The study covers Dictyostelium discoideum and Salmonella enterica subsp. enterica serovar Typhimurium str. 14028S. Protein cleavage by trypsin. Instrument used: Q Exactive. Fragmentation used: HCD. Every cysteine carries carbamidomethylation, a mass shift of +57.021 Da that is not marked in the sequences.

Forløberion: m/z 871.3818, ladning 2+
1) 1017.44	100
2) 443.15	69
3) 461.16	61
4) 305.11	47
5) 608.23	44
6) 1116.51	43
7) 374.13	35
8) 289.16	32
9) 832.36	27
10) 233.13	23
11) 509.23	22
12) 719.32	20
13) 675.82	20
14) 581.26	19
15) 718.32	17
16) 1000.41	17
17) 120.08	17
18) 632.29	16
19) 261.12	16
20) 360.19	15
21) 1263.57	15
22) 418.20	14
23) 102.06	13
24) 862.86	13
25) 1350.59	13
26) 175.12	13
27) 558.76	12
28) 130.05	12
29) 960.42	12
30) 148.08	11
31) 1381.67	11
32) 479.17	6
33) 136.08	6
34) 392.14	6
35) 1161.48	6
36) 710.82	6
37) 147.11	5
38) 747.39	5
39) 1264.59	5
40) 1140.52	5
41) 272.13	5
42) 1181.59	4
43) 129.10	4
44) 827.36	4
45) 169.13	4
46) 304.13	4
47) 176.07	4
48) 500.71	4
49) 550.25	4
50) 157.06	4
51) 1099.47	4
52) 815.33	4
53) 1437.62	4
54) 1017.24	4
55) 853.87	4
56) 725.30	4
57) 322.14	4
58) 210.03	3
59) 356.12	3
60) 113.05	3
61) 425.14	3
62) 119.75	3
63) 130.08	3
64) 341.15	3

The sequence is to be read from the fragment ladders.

Neutral mass 1740.749 Da (precursor m/z 871.3818, 2+).

Start at 19.018 (water plus a proton) and follow the y series from the C-terminus:
y1 175.12: +156.10 = R
y2 289.16: +114.04 = N
y3 418.20: +129.04 = E
y4 581.26: +163.06 = Y
y5 718.32: +137.06 = H
y6 832.36: +114.04 = N
y7 960.42: +128.06 = Q
y8 1017.44: +57.02 = G
y9 1116.51: +99.07 = V
y10 1263.57: +147.06 = F
y11 1350.59: +87.02 = S
y12 1437.62: +87.03 = S
From the final y ion to the full peptide (MH+): 304.14 = a gap that this step does not resolve

We read the b series from the N-terminus, starting from a proton (1.007):
b1 176.07: +175.06 = F with the terminal +27.99
b2 305.11: +129.04 = E
b3 392.14: +87.03 = S
b4 479.17: +87.03 = S
b6 725.30: +246.13 = tentatively F + V, order unknown
b 1161.48: +436.18 = a gap that this step does not resolve

Matched to [Formyl]-FESSFVGQNHYENR, 1740.749 Da calc.

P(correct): 0.90
Ion assignments: 102.06 imm E, 120.08 imm F, 136.08 imm Y, 148.08 a1, 175.12 y1, 176.07 b1, 272.13 y2-NH3, 289.16 y2, 304.13 internal-SSF-H2O, 305.11 b2, 322.14 internal-SSF, 374.13 b3-H2O, 392.14 b3, 418.20 y3, 461.16 b4-H2O, 479.17 b4, 500.71 y8-NH3^2, 509.23 y8^2, 550.25 y9-NH3^2, 558.76 y9^2, 581.26 y4, 608.23 b5-H2O, 632.29 y10^2, 675.82 y11^2, 710.82 y12-NH3^2, 718.32 y5, 719.32 y12^2, 725.30 b6, 815.33 y6-NH3, 832.36 y6, 862.86 precursor-NH3^2, 960.42 y7, 1000.41 y8-NH3, 1017.44 y8, 1099.47 y9-NH3, 1116.51 y9, 1161.48 b10, 1263.57 y10, 1350.59 y11, 1437.62 y12